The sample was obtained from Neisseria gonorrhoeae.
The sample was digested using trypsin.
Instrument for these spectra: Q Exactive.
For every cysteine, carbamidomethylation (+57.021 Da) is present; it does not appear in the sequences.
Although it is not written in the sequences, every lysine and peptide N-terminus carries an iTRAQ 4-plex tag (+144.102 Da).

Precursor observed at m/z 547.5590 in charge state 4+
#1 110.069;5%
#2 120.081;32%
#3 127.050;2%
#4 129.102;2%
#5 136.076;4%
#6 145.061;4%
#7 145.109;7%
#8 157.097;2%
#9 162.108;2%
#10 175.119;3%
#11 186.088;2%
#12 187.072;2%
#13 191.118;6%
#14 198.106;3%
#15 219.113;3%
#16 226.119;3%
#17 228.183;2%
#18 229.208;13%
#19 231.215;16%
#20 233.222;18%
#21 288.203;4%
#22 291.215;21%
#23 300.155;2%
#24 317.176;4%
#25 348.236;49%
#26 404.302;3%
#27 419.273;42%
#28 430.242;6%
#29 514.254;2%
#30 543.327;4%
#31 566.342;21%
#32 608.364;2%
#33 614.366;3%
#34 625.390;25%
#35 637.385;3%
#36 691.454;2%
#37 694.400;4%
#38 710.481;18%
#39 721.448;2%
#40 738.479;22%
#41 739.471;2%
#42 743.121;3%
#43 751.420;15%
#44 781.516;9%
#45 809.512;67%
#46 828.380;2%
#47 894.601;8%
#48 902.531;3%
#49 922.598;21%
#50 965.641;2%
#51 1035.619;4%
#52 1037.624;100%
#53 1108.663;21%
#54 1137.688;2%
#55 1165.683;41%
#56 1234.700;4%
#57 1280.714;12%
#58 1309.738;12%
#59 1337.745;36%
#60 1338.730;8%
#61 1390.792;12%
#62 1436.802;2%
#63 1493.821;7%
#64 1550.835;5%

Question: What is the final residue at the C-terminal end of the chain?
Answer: Lysine, i.e. K.

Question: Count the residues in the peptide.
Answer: 20 amino acid residues.

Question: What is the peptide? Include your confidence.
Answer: RPINIAIDAGN[Deamidated]GVGGAFAGK
Match probability: 98%

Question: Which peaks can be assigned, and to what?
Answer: 1037.624: b8, 809.512: b6, 348.236: y2, 419.273: y3, 1165.683: b10, 1337.745: b12, 120.081: imm. F, 625.390: b4, 738.479: b5, 291.215: y1, 922.598: b7, 566.342: y4, 1108.663: b9, 710.481: a5, 751.420: y7, 1309.738: a12, 1280.714: b11, 781.516: a6, 894.601: a7, 1493.821: b14, 145.109: intact tag, 191.118: internal AF-CO, 1550.835: b15, 694.400: y6, 637.385: y5, 219.113: internal AF, 608.364: b4-NH3, 186.088: internal GGA, 187.072: internal DA, 1137.688: a10, 300.155: internal AID, 157.097: internal GV, 721.448: b5-NH3, 1436.802: b13, 129.102: internal GV-CO

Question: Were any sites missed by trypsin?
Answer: It has none.

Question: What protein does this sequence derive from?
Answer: Phosphoglucomutase (pgm, P40390), residues 168 to 187; it is shared, with other genes numbering 2.